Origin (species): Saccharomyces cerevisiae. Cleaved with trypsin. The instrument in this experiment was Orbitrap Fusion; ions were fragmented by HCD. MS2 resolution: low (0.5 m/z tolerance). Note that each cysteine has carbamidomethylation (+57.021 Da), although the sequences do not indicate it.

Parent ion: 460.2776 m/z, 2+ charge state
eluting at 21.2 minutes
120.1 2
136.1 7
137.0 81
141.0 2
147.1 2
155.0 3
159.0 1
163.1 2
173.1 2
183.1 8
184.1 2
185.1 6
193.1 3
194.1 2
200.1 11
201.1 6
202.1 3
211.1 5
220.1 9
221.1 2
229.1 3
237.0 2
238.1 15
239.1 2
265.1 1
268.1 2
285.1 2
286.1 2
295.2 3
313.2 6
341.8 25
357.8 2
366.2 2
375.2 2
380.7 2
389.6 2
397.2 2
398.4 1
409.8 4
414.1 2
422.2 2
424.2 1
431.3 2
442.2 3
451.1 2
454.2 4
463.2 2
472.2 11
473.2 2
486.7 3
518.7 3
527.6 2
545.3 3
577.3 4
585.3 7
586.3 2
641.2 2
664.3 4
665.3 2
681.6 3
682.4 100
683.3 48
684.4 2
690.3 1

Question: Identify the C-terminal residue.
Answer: Arginine, R.

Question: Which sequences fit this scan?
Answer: TK(+8)PLWTR(+10) (prob. 0.99)

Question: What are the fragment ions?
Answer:
185.1 → y1
220.1 → b2-H2O
238.1 → b2
341.8 → y5²⁺
409.8 → y6²⁺
454.2 → y3-H2O
472.2 → y3
473.2 → y3 isotope
585.3 → y4
586.3 → y4 isotope
664.3 → y5-H2O
682.4 → y5
683.3 → y5 isotope

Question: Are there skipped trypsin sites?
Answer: No site was missed.

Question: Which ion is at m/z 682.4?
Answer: The ion y5 gives the peak at m/z 682.4; it corresponds to the last 5 residues (PLWTR), charge 1+.